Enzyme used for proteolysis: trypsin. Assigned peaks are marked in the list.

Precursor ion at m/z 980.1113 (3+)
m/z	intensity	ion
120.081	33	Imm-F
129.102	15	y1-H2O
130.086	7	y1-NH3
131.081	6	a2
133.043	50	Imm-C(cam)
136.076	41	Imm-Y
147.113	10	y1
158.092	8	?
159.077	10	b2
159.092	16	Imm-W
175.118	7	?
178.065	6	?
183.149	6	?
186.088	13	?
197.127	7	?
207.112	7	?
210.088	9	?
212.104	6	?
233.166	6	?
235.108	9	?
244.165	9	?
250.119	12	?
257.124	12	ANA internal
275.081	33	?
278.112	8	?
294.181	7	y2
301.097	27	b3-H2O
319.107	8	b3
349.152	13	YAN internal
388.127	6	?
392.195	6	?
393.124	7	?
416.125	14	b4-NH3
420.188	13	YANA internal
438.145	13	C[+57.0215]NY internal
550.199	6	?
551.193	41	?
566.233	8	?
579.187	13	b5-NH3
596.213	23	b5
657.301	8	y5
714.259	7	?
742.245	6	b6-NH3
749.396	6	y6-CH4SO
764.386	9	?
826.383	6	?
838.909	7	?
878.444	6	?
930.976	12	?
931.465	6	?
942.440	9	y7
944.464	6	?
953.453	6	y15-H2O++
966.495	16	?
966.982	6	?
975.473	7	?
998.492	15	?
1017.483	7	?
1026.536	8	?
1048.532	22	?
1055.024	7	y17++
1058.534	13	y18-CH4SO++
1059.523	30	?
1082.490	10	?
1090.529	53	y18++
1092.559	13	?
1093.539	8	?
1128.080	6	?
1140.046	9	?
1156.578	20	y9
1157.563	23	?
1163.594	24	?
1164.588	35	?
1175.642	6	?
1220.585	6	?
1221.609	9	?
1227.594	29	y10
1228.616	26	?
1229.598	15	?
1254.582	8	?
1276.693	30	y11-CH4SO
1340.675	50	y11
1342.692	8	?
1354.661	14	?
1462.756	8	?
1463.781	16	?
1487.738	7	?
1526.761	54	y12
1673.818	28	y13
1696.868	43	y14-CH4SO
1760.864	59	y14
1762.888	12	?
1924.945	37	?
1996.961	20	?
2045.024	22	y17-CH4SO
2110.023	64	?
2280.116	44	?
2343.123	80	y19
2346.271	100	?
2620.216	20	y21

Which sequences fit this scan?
{"GTC[+57.0215]NYYANAYSFWLATIERSEM[+15.9949]FK": "confident, 99%"}

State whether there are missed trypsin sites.
Count: 1. Location: after R19.

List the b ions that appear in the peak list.
b2, b3 and b5.

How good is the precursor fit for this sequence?
The theoretical value, m/z 980.1107, yields a relative error of +0.6 ppm.

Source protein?
Collagen alpha-1(IV) chain (COL4A1, P02462), residues 1620 to 1643.